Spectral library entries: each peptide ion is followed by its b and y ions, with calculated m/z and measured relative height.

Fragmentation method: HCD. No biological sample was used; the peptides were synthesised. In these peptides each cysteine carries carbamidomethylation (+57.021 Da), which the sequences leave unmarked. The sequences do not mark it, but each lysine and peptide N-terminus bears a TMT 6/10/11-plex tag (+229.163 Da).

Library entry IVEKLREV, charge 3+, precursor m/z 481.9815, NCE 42
118.09, 16 <y1>
343.25, 63 <b1>
403.23, 7 <y3>
437.29, 13 <y5²⁺>
442.32, 36 <b2>
464.82, 100 <b4²⁺>
501.81, 17 <y6²⁺>
516.31, 7 <y4>
521.36, 33 <b5²⁺>
551.35, 25 <y7²⁺>
571.37, 35 <b3>
1101.68, 8 <y7>

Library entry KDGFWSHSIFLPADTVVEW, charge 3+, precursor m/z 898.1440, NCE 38
205.10, 16 <y1>
334.14, 3 <y2>
351.73, 5 <b2²⁺>
453.78, 2 <b4²⁺>
546.82, 5 <b5²⁺>
587.43, 2 <b1>
590.33, 12 <b6²⁺>
658.86, 31 <b7²⁺>
702.38, 79 <b8²⁺>
758.92, 54 <b9²⁺>
832.45, 100 <b10²⁺>
889.00, 49 <b11²⁺>
906.54, 3 <b4>
937.52, 2 <b12²⁺>
973.04, 2 <b13²⁺>
1030.55, 4 <b14²⁺>
1081.08, 2 <b15²⁺>
1092.62, 4 <b5>
1179.66, 5 <b6>
1316.72, 2 <b7>
1403.75, 2 <b8>
1516.83, 2 <b9>
1663.90, 2 <b10>

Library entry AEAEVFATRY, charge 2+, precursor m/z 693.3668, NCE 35
182.08, 5 <y1>
301.21, 42 <b1>
338.18, 12 <y2>
430.25, 47 <b2>
439.23, 10 <y3>
501.29, 24 <b3>
510.27, 9 <y4>
602.83, 31 <b9²⁺>
630.33, 100 <b4>
657.34, 12 <y5>
729.40, 91 <b5>
756.40, 25 <y6>
876.47, 33 <b6>
885.45, 7 <y7>
947.50, 18 <b7>
956.48, 20 <y8>
1048.55, 6 <b8>
1085.53, 11 <y9>

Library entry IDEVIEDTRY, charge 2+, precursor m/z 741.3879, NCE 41
182.08, 4 <y1>
338.18, 4 <y2>
343.25, 14 <b1>
439.23, 100 <y3>
458.28, 42 <b2>
554.26, 6 <y4>
587.32, 64 <b3>
650.85, 3 <b9²⁺>
683.30, 2 <y5>
686.39, 53 <b4>
796.38, 4 <y6>
799.48, 19 <b5>
895.45, 6 <y7>
928.52, 12 <b6>
1024.49, 12 <y8>
1043.55, 33 <b7>
1139.52, 6 <y9>

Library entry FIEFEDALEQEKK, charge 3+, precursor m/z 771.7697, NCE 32
367.27, 27 <y2²⁺>
376.28, 23 <y1>
377.24, 36 <b1>
431.79, 7 <y3²⁺>
490.32, 25 <b2>
495.82, 43 <y4²⁺>
560.34, 17 <y5²⁺>
616.88, 10 <y6²⁺>
619.37, 30 <b3>
652.40, 100 <y7²⁺>
709.92, 18 <y8²⁺>
733.53, 8 <y2>
766.43, 39 <b4>
774.44, 9 <y9²⁺>
847.97, 32 <y10²⁺>
862.58, 11 <y3>
895.48, 15 <b5>
912.49, 40 <y11²⁺>
969.04, 45 <y12²⁺>
969.52, 61 <b12²⁺>
990.63, 9 <y4>
1010.50, 57 <b6>
1081.54, 19 <b7>
1119.68, 12 <y5>
1194.62, 8 <b8>
1323.67, 17 <b9>
1451.73, 4 <b10>
1580.77, 6 <b11>

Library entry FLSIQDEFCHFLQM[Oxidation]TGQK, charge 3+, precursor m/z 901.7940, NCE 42
376.28, 71 <y1>
377.24, 69 <b1>
490.32, 57 <b2>
504.33, 20 <y2>
561.36, 84 <y3>
577.35, 100 <b3>
662.40, 53 <y4>
690.44, 66 <b4>
753.87, 16 <b10²⁺>
809.44, 4 <y5>
818.50, 39 <b5>
827.40, 7 <b11²⁺>
933.52, 77 <b6>
937.50, 3 <y6>
1050.58, 2 <y7>
1062.57, 68 <b7>
1209.64, 27 <b8>
1369.67, 18 <b9>

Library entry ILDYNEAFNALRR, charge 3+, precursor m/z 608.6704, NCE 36
166.11, 1 <y2²⁺>
175.12, 59 <y1>
222.66, 1 <y3²⁺>
258.17, 3 <y4²⁺>
315.20, 5 <y5²⁺>
331.22, 4 <y2>
343.25, 26 <b1>
388.73, 7 <y6²⁺>
424.25, 39 <y7²⁺>
444.30, 4 <y3>
456.34, 17 <b2>
488.77, 4 <y8²⁺>
515.34, 5 <y4>
545.79, 3 <y9²⁺>
571.37, 100 <b3>
627.32, 57 <y10²⁺>
629.38, 8 <y5>
684.84, 5 <y11²⁺>
734.43, 38 <b4>
741.38, 16 <y12²⁺>
776.45, 9 <y6>
825.45, 18 <b12²⁺>
847.49, 6 <y7>
848.47, 43 <b5>
976.53, 3 <y8>
977.51, 26 <b6>
1048.55, 17 <b7>
1090.58, 2 <y9>
1195.62, 3 <b8>
1309.66, 2 <b9>
1380.70, 1 <b10>
1493.78, 2 <b11>

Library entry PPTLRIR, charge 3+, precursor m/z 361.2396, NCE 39
175.12, 100 <y1>
222.66, 2 <y3²⁺>
279.20, 6 <y4²⁺>
288.20, 38 <y2>
327.22, 33 <b1>
329.72, 1 <y5²⁺>
378.25, 36 <y6²⁺>
397.76, 16 <b5²⁺>
444.30, 3 <y3>
525.32, 24 <b3>
557.39, 4 <y4>
638.41, 5 <b4>
658.44, 5 <y5>
755.49, 38 <y6>